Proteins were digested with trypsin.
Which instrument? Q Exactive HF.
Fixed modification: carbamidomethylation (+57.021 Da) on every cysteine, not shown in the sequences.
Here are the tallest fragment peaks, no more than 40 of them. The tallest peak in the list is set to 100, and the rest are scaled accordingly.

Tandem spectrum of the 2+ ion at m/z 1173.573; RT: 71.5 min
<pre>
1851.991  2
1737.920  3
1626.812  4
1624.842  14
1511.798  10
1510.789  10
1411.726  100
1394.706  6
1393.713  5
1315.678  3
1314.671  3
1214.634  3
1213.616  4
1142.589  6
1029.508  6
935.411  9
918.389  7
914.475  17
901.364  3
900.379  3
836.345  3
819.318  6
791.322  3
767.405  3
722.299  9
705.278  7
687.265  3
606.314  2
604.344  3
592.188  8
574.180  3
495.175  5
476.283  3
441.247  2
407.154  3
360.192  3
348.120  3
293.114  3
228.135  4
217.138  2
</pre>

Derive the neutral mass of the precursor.
2345.131 Da, which is the difference m/z − 1.00728 multiplied by 2.

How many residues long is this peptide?
20 residues.

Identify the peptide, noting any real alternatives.
- N(deam)SYENLNVPTALDFYQTSLR [0.85]

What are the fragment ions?
| m/z | ion |
|---|---|
| 476.28 | y4 |
| 604.34 | y5 |
| 767.41 | y6 |
| 914.48 | y7 |
| 1029.51 | y8 |
| 1142.59 | y9 |
| 1213.62 | y10 |
| 1314.67 | y11 |
| 1411.73 | y12 |
| 1510.79 | y13 |
| 1624.84 | y14 |
| 1737.92 | y15 |
| 495.18 | b4 |
| 722.30 | b6 |
| 836.35 | b7 |
| 935.41 | b8 |
| 1393.71 | y12-H2O |
| 1394.71 | y12-NH3 |
| 348.12 | b3-H2O |
| 592.19 | b5-NH3 |
| 705.28 | b6-NH3 |
| 819.32 | b7-NH3 |
| 918.39 | b8-NH3 |
| 228.14 | int(NL) |
| 293.11 | int(YE) |
| 407.15 | int(YEN) |
| 441.25 | int(NLNV) |
| 1315.68 | y11 iso1 |
| 1511.80 | y13 iso1 |

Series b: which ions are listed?
b4, b6, b7 and b8.

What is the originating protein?
Arylphorin-like (LOC113516215, A0ABM3N0F0), residues 405 to 424.